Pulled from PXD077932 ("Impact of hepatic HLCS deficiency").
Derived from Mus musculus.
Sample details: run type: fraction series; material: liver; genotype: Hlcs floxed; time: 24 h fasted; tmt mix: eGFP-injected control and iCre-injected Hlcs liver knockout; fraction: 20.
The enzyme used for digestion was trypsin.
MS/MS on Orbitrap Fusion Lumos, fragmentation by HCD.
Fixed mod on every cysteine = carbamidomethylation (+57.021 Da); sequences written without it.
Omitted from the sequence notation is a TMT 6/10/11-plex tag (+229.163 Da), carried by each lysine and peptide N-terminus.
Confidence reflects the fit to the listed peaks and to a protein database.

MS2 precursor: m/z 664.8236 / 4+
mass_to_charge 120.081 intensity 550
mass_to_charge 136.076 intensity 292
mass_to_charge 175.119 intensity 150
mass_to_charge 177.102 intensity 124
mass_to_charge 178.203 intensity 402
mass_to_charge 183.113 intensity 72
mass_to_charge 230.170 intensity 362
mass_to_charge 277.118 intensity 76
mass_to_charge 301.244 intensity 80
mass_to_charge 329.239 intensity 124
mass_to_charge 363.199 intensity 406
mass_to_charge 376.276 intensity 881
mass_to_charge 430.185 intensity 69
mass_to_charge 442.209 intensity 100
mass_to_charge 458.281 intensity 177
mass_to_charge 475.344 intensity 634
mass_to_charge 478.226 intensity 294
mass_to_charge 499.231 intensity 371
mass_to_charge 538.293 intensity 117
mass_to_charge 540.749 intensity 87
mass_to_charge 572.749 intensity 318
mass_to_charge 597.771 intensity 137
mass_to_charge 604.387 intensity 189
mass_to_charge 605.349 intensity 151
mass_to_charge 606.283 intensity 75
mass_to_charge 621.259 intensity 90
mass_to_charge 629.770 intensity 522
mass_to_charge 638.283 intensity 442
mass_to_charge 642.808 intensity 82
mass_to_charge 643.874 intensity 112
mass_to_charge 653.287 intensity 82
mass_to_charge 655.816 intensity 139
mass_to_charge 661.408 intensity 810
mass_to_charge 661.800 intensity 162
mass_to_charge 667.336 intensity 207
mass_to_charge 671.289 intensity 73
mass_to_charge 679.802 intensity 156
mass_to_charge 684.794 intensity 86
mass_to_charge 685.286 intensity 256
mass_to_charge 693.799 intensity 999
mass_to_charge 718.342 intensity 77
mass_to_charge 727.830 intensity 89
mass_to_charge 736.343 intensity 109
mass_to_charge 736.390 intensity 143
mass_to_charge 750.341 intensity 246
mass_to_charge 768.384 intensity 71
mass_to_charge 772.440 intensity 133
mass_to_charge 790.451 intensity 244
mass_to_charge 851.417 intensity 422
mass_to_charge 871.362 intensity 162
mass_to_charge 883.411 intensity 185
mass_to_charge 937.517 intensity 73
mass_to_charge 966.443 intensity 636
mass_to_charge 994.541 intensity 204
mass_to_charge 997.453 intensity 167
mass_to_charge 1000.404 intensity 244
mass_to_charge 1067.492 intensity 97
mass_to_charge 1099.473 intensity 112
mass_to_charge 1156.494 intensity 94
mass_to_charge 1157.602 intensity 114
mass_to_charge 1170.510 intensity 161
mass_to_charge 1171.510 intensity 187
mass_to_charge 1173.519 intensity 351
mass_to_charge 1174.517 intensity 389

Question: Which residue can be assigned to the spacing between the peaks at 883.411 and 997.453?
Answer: Delta = 114.042; match: asparagine (N) (residue mass 114.043).

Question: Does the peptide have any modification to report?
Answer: Yes; oxidation on M8.

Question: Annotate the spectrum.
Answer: 376.276 (y1), 475.344 (y2), 604.387 (y3), 661.408 (y4), 790.451 (y5), 937.517 (y6), 994.541 (y7), 1157.602 (y8), 538.293 (b3), 667.336 (b4), 768.384 (b5), 883.411 (b6), 442.209 (b6++), 997.453 (b7), 499.231 (b7++), 572.749 (b8++), 629.770 (b9++), 693.799 (b10++), 750.341 (b11++), 772.440 (y5-H2O), 621.259 (b9-NH3++), 684.794 (b10-H2O++), 685.286 (b10-NH3++), 277.118 (int FE), 120.081 (immonium F), 136.076 (immonium Y), 230.170 (tag ion)

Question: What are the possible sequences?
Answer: {"GNHETDNM[Oxidation]NQIYGFEGEVK": "99%"}
Likely co-fragmented peptide: VEFMDDTSR, charge 2, m/z 664.82; its peaks: 175.119 (y1), 363.199 (y3), 458.281 (b2), 478.226 (y4), 605.349 (b3), 736.390 (b4), 851.417 (b5), 871.362 (y7), 966.443 (b6), 1000.404 (y8), 1067.492 (b7)